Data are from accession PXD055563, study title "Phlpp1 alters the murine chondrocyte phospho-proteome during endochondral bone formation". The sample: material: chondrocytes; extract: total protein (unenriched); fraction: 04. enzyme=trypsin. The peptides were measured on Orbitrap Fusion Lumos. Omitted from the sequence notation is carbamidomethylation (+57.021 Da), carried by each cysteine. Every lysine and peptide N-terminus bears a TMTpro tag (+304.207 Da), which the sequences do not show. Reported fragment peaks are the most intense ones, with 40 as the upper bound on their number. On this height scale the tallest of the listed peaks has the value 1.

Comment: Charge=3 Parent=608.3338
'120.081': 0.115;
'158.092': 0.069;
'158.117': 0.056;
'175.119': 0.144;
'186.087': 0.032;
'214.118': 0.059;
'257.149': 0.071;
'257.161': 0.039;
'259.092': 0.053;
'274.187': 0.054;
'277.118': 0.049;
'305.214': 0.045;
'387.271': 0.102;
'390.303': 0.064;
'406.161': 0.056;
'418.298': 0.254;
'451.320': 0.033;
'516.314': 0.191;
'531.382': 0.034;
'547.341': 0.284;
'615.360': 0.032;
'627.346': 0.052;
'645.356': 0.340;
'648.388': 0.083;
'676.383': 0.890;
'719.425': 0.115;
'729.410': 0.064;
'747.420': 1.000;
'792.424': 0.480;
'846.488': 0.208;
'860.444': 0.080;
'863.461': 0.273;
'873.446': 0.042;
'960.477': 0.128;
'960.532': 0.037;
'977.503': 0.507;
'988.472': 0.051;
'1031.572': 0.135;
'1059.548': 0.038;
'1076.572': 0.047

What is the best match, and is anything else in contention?
1. IEEAVNAFEELVR, near certain, 99%

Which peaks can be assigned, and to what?
Imm-F 120.081, y1-NH3 158.092, y1 175.119, NA internal 186.087, VN internal 214.118, y2-NH3 257.161, EE internal 259.092, y2 274.187, FE internal 277.118, tag ion 305.214, y3 387.271, a1 390.303, FEE internal 406.161, b1 418.298, y4 516.314, b2 547.341, y5-H2O 627.346, y5 645.356, a3 648.388, b3 676.383, a4 719.425, b4-H2O 729.410, b4 747.420, y6 792.424, b5 846.488, y7 863.461, y8-NH3 960.477, b6 960.532, y8 977.503, b7 1031.572, y9-NH3 1059.548, y9 1076.572

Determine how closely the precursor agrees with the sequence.
Theoretical m/z 608.3338; mass error -0.1 ppm.

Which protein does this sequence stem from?
Aspartyl/asparaginyl beta-hydroxylase (Asph, Q8BSY0), residues 340 to 352.

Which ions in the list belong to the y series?
y1, y2, y3, y4, y5, y6, y7, y8 and y9.

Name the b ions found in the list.
b1, b2, b3, b4, b5, b6 and b7.